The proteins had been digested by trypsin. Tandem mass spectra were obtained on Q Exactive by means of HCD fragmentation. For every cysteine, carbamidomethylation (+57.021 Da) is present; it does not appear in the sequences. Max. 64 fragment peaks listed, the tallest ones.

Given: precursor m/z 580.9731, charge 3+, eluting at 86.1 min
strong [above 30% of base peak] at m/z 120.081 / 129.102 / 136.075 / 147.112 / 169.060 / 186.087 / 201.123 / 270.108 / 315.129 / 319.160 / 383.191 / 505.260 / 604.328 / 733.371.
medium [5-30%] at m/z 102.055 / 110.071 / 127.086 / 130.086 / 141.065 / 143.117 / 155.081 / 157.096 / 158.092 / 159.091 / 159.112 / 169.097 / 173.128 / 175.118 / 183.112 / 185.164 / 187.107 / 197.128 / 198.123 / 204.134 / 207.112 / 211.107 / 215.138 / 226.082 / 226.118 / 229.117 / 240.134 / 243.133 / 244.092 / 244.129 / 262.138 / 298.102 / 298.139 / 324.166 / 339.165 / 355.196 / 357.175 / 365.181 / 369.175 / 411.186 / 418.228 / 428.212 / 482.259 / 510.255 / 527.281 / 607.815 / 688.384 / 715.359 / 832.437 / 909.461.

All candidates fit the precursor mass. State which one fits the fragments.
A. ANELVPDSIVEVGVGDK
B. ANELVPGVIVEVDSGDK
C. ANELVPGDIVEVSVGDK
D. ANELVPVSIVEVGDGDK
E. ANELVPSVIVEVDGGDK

C, namely ANELVPGDIVEVSVGDK. For the b and y ions, the match counts are 9 for A, 8 for B, 14 for C, 8 for D and 8 for E.

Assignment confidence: 0.99
Labelled peaks:
102.06 → immonium E
127.09 → int. PG-CO
129.10 → y1-H2O
130.09 → y1-NH3
147.11 → y1
155.08 → int. PG
157.10 → int. VG
158.09 → a2
159.11 → int. VS-CO
169.06 → b2-NH3
169.10 → int. VS-H2O
186.09 → b2
187.11 → int. VS
197.13 → int. VP
201.12 → int. DI-CO
215.14 → int. EL-CO
226.08 → int. NE-H2O
229.12 → int. DI
243.13 → int. EL
244.09 → int. NE
244.13 → y2-H2O
262.14 → y2
270.11 → int. PGD
298.10 → b3-NH3
315.13 → b3
319.16 → y3
339.17 → int. NEL-H2O
357.18 → int. NEL
369.18 → int. VPGD
383.19 → int. PGDI
411.19 → b4-NH3
418.23 → y4
428.21 → b4
482.26 → int. PGDIV
505.26 → y5
510.26 → b5-NH3
527.28 → b5
604.33 → y6
607.82 → y12++
715.36 → y7-H2O
733.37 → y7
832.44 → y8
909.46 → b9